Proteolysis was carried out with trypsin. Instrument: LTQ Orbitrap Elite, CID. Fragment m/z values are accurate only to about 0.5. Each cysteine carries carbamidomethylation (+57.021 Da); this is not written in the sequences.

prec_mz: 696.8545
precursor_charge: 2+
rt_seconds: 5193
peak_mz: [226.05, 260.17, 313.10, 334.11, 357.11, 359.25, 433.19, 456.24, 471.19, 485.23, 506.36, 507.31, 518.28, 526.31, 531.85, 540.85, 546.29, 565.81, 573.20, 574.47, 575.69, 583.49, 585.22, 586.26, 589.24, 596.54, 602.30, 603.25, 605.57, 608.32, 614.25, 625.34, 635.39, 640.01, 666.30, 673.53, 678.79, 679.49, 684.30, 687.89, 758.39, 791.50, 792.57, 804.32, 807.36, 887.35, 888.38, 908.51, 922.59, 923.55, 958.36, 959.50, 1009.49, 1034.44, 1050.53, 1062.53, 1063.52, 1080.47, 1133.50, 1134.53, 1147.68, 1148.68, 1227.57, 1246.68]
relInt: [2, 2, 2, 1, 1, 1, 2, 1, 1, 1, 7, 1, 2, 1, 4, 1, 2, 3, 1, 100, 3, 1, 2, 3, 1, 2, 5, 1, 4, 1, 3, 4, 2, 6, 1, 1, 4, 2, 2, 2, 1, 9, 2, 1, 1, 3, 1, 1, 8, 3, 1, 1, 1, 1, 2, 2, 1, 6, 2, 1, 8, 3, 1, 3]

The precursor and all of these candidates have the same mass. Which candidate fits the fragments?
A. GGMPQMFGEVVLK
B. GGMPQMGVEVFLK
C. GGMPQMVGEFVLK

GGMPQMVGEFVLK, choice C.

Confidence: very strong
Peak identities: y4 506.36, y7 791.50, y8 922.59, y10 1147.68, y10²⁺ 574.47, y11²⁺ 640.01, b6 602.30, b9 887.35, b11 1133.50, b12 1246.68, b7-NH3 684.30, y4 isotope 507.31, b6 isotope 603.25, y7 isotope 792.57, b9 isotope 888.38, y8 isotope 923.55, b11 isotope 1134.53, y10 isotope 1148.68